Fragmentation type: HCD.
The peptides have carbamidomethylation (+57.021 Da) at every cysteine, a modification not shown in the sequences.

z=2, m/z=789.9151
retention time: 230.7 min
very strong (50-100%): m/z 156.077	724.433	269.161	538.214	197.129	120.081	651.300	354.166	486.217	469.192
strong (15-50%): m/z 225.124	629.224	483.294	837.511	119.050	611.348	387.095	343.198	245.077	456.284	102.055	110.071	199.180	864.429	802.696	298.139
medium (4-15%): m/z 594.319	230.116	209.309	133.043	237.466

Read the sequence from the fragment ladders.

The precursor appears at m/z 789.9151 with charge 2+; its neutral mass is 1577.816 Da.

Reading the y ions from the C-terminus, with water plus a proton (19.018) as the start:
y1 156.077: +137.059 = H
y2 269.161: +113.084 = L/I
y4 483.294: +214.133 = tentatively L/I + T, order unknown
y5 611.348: +128.054 = Q
y6 724.433: +113.085 = L/I
y7 837.511: +113.078 = L/I
Step from the last y ion to MH+: 741.31 = residues left unassigned

b ladder (N-terminus first), start = proton (1.007):
b 225.124: +224.117 = residues left unassigned
b 354.166: +129.042 = E
b 469.192: +115.026 = D
b 629.224: +160.032 = C(+57.02)

Across the two ladders, b 629.224 to the complement of y 837.511: 113.10 = L/I

Together the steps give <gap 224.117>EDCLLLQ<gap 214.133>LH, with each open stretch written as its mass. L stands for leucine or isoleucine, which have the same mass.

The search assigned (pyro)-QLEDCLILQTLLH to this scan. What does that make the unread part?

224.117 = (pyro)-QL (calculated 224.116)
214.133 = TL (calculated 214.132)
The whole peptide comes to 1577.812 Da, against 1577.816 measured.

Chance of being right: 0.99
Matched peaks: Imm-E 102.055 | Imm-H 110.071 | Imm-C(cam) 133.043 | y1 156.077 | a2 197.129 | b2 225.124 | internal ED 245.077 | y2 269.161 | internal LQT 343.198 | b3 354.166 | internal ILQT 456.284 | b4 469.192 | y4 483.294 | y5-NH3 594.319 | y5 611.348 | b5 629.224 | y6 724.433 | y7 837.511